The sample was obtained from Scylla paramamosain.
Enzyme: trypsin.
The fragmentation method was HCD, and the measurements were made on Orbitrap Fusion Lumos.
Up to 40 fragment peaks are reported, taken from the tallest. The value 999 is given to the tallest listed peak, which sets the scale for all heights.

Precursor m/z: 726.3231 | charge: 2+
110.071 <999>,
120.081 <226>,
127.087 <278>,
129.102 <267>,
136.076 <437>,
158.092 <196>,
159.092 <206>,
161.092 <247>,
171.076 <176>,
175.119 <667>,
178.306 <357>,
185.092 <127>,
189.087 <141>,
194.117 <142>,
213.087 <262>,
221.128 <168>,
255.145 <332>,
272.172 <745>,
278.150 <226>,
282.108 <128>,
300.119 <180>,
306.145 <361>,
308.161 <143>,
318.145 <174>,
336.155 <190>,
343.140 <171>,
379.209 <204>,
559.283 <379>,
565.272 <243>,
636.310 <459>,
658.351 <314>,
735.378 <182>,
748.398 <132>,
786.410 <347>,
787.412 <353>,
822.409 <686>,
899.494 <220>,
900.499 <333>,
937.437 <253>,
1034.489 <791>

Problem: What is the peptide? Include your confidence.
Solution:
- TSGGDPDSVAGEFGR 99%

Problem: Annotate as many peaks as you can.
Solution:
120.081: F immonium
158.092: y1-NH3
161.092: a2
171.076: b2-H2O
175.119: y1
189.087: b2
282.108: internal-PDS-H2O
300.119: internal-PDS
379.209: y3
565.272: y5
636.310: y6
735.378: y7
822.409: y8
937.437: y9
1034.489: y10

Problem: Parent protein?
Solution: Eukaryotic translation initiation factor 3 subunit L (O3P69_004853, A0AAW0UD78), residues 225 to 239.

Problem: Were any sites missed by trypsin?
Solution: Missed sites: 0.